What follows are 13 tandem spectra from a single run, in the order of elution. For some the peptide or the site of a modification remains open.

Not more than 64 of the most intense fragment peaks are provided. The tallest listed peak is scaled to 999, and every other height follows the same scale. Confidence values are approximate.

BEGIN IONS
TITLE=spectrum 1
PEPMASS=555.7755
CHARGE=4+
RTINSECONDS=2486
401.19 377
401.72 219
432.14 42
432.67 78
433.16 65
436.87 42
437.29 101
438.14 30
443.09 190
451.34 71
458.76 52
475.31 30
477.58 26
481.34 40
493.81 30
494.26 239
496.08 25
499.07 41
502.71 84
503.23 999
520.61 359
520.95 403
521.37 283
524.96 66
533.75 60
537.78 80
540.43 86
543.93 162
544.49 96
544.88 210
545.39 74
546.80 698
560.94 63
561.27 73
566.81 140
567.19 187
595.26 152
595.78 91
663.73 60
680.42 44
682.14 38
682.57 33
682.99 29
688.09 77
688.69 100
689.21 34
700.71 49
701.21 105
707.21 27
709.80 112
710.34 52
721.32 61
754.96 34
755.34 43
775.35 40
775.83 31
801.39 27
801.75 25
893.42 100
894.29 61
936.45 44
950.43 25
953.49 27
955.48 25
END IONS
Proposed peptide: (tmtpro)-TDWADHTASESRPGTAGR at M+1
Posterior probability: 75%
Fragment matches:
801.39 y8
401.19 y8²⁺
544.88 y11²⁺
595.26 y12²⁺
567.19 y16³⁺
893.42 b5
709.80 b10²⁺
503.23 b2-H2O
443.09 y13³⁺ or y5-H2O
894.29 b5 13C

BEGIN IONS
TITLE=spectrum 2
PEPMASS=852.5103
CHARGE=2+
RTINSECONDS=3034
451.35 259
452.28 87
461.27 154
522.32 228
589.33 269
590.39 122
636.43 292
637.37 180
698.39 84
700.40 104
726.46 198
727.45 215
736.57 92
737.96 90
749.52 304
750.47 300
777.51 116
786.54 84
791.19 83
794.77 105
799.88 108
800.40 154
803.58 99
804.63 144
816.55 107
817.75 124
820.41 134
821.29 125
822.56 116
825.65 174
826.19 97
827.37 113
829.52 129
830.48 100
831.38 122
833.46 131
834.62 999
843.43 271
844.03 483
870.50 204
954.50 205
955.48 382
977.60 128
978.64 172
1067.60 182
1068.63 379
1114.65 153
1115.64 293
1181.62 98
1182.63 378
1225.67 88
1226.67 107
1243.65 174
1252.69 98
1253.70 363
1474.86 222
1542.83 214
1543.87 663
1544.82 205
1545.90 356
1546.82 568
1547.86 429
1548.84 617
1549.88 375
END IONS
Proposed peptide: (tmtpro)-GVQHEVLNAK(tmtpro) at M+1
Posterior probability: 99%
Mods: a TMTpro tag on the N-terminus and a TMTpro tag on K10; Matched intensity: 21%; Bond coverage: 7 of 9; Residues the ladder does not order: G1-V2, E5-V6
Fragment matches:
451.35 y1
522.32 y2
636.43 y3
749.52 y4
977.60 y6
1114.65 y7
461.27 b2
589.33 b3
726.46 b4
954.50 b6
1067.60 b7
1181.62 b8
1252.69 b9
1225.67 y8-NH3
698.39 a4
452.28 y1 13C
590.39 b3 13C

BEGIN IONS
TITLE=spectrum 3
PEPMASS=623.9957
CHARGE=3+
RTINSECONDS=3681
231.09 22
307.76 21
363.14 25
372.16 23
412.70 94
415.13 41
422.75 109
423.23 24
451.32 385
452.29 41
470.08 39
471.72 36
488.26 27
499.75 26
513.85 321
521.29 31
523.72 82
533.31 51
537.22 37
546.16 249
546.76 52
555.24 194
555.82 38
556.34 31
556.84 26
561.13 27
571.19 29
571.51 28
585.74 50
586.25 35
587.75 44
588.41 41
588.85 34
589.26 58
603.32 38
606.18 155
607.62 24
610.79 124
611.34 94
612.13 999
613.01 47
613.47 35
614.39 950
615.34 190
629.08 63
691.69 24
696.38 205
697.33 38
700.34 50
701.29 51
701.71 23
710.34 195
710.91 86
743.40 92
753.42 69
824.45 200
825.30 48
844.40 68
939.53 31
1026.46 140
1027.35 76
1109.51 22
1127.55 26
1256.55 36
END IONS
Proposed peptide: (tmtpro)-DLYGAN(deam)STEYK(tmtpro)
Posterior probability: 98%
Mods: a TMTpro tag on the N-terminus, deamidation on N6 and a TMTpro tag on K11; Matched intensity: 58%; Bond coverage: 9 of 10; Residues the ladder does not order: D1-L2
Fragment matches:
451.32 y1
614.39 y2
307.76 y2²⁺
743.40 y3
844.40 y4
422.75 y4²⁺
523.72 y6²⁺
587.75 y8²⁺
533.31 b2
696.38 b3
753.42 b4
824.45 b5
412.70 b5²⁺
939.53 b6
1026.46 b7
513.85 b7²⁺
1127.55 b8
1256.55 b9
710.34 b10²⁺
1109.51 b8-H2O
555.24 b8-H2O²⁺
701.29 b10-H2O²⁺
452.29 y1 13C
615.34 y2 13C
697.33 b3 13C
825.30 b5 13C
1027.35 b7 13C

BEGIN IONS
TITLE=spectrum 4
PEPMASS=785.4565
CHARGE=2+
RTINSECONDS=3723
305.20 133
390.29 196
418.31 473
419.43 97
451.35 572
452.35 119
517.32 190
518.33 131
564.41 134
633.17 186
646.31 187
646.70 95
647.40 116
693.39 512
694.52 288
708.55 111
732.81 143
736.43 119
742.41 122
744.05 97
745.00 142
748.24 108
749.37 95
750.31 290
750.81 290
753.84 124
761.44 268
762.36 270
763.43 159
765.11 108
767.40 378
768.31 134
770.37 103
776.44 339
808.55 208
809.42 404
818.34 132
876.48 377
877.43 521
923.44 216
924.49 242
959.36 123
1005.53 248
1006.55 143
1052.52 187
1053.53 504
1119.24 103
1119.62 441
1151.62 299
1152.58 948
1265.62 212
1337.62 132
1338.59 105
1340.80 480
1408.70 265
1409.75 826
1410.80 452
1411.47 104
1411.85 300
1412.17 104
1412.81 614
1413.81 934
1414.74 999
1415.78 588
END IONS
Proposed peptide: (tmtpro)-IVEDDEIK(tmtpro) at M+1
Posterior probability: 99%
Mods: a TMTpro tag on the N-terminus and a TMTpro tag on K8; Matched intensity: 28%; Bond coverage: 7 of 7; Residues the ladder does not order: none
Fragment matches:
451.35 y1
564.41 y2
693.39 y3
808.55 y4
923.44 y5
1052.52 y6
1151.62 y7
418.31 b1
517.32 b2
646.31 b3
761.44 b4
876.48 b5
1005.53 b6
390.29 a1
776.44 precursor-H2O²⁺
419.43 b1 13C
452.35 y1 13C
694.52 y3 13C
1006.55 b6 13C

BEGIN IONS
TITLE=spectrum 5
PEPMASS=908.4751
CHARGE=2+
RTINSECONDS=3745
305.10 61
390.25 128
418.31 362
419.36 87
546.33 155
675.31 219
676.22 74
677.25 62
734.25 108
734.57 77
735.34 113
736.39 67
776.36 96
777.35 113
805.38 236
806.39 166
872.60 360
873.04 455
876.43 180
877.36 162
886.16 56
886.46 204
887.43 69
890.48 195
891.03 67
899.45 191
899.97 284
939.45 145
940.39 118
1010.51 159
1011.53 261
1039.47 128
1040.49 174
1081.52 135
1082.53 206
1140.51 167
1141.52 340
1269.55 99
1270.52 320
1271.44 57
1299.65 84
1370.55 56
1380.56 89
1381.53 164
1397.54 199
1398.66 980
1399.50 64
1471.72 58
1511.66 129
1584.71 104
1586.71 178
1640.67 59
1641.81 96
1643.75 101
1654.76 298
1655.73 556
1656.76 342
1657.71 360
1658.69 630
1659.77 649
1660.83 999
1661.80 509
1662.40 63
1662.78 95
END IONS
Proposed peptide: (tmtpro)-LQETYAAGC(cam)ATLGR at M+1
Posterior probability: 95%
Mods: a TMTpro tag on the N-terminus and carbamidomethylation on C9; Matched intensity: 21%; Bond coverage: 8 of 13; Residues the ladder does not order: G8-G13
Fragment matches:
734.25 y7
805.38 y8
876.43 y9
1039.47 y10
1140.51 y11
1269.55 y12
1397.54 y13
418.31 b1
546.33 b2
675.31 b3
776.36 b4
939.45 b5
1010.51 b6
1081.52 b7
1640.67 b13
1380.56 y13-NH3
390.25 a1
419.36 b1 13C
676.22 b3 13C

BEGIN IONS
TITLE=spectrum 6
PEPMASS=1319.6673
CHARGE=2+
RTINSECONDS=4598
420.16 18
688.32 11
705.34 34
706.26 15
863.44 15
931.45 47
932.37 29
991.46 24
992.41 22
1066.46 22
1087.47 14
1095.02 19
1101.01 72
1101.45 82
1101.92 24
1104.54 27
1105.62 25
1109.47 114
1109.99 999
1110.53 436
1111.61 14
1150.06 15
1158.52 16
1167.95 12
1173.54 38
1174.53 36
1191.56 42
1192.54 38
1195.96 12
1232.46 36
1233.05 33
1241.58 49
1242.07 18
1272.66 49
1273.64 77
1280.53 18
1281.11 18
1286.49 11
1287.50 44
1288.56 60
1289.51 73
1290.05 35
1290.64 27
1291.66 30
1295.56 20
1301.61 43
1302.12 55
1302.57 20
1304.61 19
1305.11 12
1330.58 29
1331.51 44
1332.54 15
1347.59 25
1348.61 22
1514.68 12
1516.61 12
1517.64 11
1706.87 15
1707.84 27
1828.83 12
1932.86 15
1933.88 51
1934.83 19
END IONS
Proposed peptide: (tmtpro)-DSGLWQLSVPYRPEQGESER at M+1
Posterior probability: 99%
Mods: a TMTpro tag on the N-terminus; Matched intensity: 47%; Bond coverage: 7 of 19; Residues the ladder does not order: S2-Q6, P10-R12, P13-E14, Q15-R20
Fragment matches:
705.34 y6
931.45 y8
1347.59 y11
1109.99 y19²⁺
991.46 b6
1104.54 b7
1191.56 b8
1330.58 y11-NH3
1101.45 y19-NH3²⁺
1173.54 b8-H2O
1272.66 b9-H2O
1273.64 b9-NH3
706.26 y6 13C
932.37 y8 13C
1192.54 b8 13C
1348.61 y11 13C

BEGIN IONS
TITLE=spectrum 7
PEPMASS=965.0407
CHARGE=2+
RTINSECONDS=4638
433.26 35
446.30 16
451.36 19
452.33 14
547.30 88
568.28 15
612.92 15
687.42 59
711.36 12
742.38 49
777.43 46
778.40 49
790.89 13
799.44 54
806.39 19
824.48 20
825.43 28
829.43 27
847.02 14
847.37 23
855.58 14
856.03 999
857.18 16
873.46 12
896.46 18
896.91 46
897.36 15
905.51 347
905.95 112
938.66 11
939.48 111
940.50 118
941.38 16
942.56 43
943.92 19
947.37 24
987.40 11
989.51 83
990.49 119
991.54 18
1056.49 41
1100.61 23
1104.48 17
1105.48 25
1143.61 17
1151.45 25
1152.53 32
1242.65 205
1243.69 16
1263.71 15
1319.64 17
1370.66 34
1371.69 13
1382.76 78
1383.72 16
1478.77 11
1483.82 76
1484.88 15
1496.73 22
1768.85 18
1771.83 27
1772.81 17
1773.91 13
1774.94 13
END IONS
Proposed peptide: (tmtpro)-QNPGQLNSVQLNIVT
Posterior probability: 99%
Mods: a TMTpro tag on the N-terminus; Matched intensity: 23%; Bond coverage: 9 of 14; Residues the ladder does not order: P3-Q5, N12-T15
Fragment matches:
446.30 y4
687.42 y6
1100.61 y10
1382.76 y13
1496.73 y14
433.26 b1
547.30 b2
829.43 b5
942.56 b6
1056.49 b7
1143.61 b8
1242.65 b9
1370.66 b10
1483.82 b11
1243.69 b9 13C
1371.69 b10 13C
1383.72 y13 13C
1484.88 b11 13C

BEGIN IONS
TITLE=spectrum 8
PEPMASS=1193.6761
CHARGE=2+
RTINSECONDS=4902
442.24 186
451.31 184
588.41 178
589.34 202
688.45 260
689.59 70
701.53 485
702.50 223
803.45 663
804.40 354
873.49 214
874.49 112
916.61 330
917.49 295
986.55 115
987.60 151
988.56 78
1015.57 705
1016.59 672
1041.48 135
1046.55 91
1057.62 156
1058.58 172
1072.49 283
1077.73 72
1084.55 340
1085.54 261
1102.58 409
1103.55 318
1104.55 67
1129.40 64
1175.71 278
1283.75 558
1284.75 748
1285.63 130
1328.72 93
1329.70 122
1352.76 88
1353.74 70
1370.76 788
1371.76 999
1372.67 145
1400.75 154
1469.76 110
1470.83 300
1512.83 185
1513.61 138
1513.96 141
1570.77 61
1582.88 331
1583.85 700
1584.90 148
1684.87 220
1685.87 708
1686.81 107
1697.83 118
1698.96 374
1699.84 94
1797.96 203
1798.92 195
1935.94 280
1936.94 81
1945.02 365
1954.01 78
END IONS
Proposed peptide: (tmtpro)-HFVDLVSPEALGDLHK(tmtpro) at M+1
Posterior probability: 99%
Mods: a TMTpro tag on the N-terminus and a TMTpro tag on K16; Matched intensity: 52%; Bond coverage: 13 of 15; Residues the ladder does not order: P8-E9, G12-D13
Fragment matches:
451.31 y1
588.41 y2
701.53 y3
873.49 y5
986.55 y6
1057.62 y7
1283.75 y9
1370.76 y10
1469.76 y11
1582.88 y12
1697.83 y13
442.24 b1
589.34 b2
688.45 b3
803.45 b4
916.61 b5
1015.57 b6
1102.58 b7
1328.72 b9
1512.83 b11
1684.87 b13
1797.96 b14
1352.76 y10-H2O
1084.55 b7-H2O
987.60 a6
689.59 b3 13C
702.50 y3 13C
804.40 b4 13C
874.49 y5 13C
1085.54 b7-H2O 13C
1103.55 b7 13C
1798.92 b14 13C

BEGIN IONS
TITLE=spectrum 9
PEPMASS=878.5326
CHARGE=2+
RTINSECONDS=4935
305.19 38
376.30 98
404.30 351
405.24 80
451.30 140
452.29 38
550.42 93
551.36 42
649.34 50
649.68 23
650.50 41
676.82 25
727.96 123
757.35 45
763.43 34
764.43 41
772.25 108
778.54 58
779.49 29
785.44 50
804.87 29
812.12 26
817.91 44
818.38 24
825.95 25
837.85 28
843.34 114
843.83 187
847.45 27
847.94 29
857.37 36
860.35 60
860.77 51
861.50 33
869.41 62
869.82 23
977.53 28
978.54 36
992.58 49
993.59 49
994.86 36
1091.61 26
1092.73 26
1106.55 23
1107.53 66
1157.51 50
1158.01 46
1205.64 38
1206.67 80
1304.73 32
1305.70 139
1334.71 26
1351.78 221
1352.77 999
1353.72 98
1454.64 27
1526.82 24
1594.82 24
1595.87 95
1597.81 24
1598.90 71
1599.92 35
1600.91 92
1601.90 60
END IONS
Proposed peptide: (tmtpro)-VPYVDVEVVK(tmtpro) at M+1
Posterior probability: 99%
Mods: a TMTpro tag on the N-terminus and a TMTpro tag on K10; Matched intensity: 30%; Bond coverage: 7 of 9; Residues the ladder does not order: P2-Y3, D5-V6
Fragment matches:
451.30 y1
550.42 y2
649.34 y3
778.54 y4
992.58 y6
1091.61 y7
1351.78 y9
404.30 b1
763.43 b4
977.53 b6
1106.55 b7
1205.64 b8
1304.73 b9
1334.71 y9-NH3
376.30 a1
405.24 b1 13C
452.29 y1 13C
551.36 y2 13C
779.49 y4 13C

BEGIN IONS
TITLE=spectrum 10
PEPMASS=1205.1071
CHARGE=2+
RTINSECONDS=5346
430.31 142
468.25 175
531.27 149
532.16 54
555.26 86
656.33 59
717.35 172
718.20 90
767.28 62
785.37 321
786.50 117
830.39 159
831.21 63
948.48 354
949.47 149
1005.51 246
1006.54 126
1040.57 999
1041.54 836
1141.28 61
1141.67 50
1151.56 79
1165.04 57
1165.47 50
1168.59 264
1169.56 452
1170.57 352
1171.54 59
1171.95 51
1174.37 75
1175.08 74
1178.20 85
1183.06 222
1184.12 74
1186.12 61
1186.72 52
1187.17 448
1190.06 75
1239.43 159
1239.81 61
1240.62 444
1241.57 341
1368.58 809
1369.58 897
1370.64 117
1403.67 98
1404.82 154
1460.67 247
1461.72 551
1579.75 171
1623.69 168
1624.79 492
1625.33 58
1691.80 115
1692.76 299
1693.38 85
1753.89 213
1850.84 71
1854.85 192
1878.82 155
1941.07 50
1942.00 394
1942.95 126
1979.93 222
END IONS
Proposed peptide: (tmtpro)-YSTEYGYAEPLLWTPASR at M+1
Posterior probability: 99%
Mods: a TMTpro tag on the N-terminus; Matched intensity: 58%; Bond coverage: 13 of 17; Residues the ladder does not order: P10-L11, P15-R18
Fragment matches:
430.31 y4
531.27 y5
717.35 y6
830.39 y7
1040.57 y9
1169.56 y10
1240.62 y11
1403.67 y12
1460.67 y13
1623.69 y14
1941.07 y17
468.25 b1
555.26 b2
656.33 b3
785.37 b4
948.48 b5
1005.51 b6
1168.59 b7
1239.43 b8
1368.58 b9
1691.80 b12
1151.56 y10-H2O
767.28 b4-H2O
532.16 y5 13C
718.20 y6 13C
786.50 b4 13C
831.21 y7 13C
949.47 b5 13C
1006.54 b6 13C
1041.54 y9 13C
1170.57 y10 13C
1241.57 y11 13C

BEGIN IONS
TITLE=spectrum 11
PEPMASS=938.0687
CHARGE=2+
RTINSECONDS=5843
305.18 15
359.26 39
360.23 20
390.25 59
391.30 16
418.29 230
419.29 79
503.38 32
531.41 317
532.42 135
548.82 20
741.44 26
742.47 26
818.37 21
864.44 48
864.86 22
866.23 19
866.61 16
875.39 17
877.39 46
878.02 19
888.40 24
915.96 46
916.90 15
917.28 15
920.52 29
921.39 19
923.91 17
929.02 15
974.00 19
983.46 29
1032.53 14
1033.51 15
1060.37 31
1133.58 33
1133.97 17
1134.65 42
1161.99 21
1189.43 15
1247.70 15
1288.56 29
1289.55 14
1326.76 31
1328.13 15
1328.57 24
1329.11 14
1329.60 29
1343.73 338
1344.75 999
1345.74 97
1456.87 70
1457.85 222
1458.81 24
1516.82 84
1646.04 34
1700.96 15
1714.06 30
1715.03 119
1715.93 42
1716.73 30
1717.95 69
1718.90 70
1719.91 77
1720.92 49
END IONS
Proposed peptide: (tmtpro)-LIPITTLSGTVDALR at M+1
Posterior probability: 65%
Fragment matches:
359.26 y3
818.37 y8
1133.58 y11
1343.73 y13
1456.87 y14
418.29 b1
531.41 b2
741.44 b4
1326.76 y13-NH3
390.25 a1
503.38 a2
419.29 b1 13C
532.42 b2 13C

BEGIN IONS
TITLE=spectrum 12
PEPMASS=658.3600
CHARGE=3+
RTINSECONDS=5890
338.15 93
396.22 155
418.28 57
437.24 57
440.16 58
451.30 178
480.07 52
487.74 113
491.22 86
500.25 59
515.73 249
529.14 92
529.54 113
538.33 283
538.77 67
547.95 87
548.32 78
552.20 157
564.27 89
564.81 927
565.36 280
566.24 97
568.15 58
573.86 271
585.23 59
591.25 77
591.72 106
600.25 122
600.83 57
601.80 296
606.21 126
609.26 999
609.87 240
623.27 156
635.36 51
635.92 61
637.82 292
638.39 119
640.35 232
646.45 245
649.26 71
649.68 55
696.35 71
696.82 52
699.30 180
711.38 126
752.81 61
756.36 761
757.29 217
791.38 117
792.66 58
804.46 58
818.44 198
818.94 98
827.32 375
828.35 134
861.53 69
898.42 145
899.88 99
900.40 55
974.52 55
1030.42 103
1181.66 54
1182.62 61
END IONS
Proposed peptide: (tmtpro)-DLLSAGLTAAGFDVYR
Posterior probability: 99%
Mods: a TMTpro tag on the N-terminus; Matched intensity: 59%; Bond coverage: 12 of 15; Residues the ladder does not order: D1-L3, S4-A5
Fragment matches:
338.15 y2
437.24 y3
552.20 y4
699.30 y5
756.36 y6
827.32 y7
898.42 y8
500.25 y9²⁺
585.23 y11²⁺
646.45 b3
804.46 b5
861.53 b6
974.52 b7
538.33 b8²⁺
573.86 b9²⁺
609.26 b10²⁺
637.82 b11²⁺
711.38 b12²⁺
818.44 b14²⁺
899.88 b15²⁺
491.22 y9-H2O²⁺
547.95 y10-H2O²⁺
564.81 b9-H2O²⁺
757.29 y6 13C
828.35 y7 13C

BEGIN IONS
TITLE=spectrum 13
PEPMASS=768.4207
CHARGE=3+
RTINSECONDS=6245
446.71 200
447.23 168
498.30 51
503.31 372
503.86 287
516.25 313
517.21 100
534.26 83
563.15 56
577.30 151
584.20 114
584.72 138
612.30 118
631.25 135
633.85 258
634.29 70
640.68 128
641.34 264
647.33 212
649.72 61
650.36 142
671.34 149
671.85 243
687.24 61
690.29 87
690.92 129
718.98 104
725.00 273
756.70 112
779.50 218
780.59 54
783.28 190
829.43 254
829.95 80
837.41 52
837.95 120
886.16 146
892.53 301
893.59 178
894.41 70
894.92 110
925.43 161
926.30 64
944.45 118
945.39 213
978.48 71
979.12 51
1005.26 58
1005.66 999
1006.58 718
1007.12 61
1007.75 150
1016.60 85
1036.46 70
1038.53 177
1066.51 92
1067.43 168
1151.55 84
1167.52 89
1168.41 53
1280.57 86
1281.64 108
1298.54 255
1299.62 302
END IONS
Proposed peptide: (tmtpro)-FVVELIPGTVEQGNPADTL
Posterior probability: 90%
Mods: a TMTpro tag on the N-terminus; Matched intensity: 40%; Bond coverage: 9 of 18; Residues the ladder does not order: F1-V3, P7-V10, E11-Q12, P15-A16, D17-L19
Fragment matches:
516.25 y5
687.24 y7
944.45 y9
1298.54 y13
650.36 b3
779.50 b4
892.53 b5
1005.66 b6
503.31 b6²⁺
837.95 b13²⁺
978.48 b16²⁺
498.30 y5-H2O
612.30 y6-H2O
1280.57 y13-H2O
517.21 y5 13C
780.59 b4 13C
893.59 b5 13C
1006.58 b6 13C

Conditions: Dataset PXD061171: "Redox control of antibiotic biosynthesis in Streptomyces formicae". The analysed material came from Streptomyces formicae. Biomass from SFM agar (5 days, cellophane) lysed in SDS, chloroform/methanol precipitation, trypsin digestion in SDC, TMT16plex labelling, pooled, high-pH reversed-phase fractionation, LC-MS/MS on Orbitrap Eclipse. Conditions of this sample: material: whole-cell biomass; medium: SFM agar; time: 5 days growth. The proteins had been digested by trypsin. Spectra from Orbitrap Eclipse, fragmentation method CID. Fragment masses are of low resolution, good to about 0.5 m/z.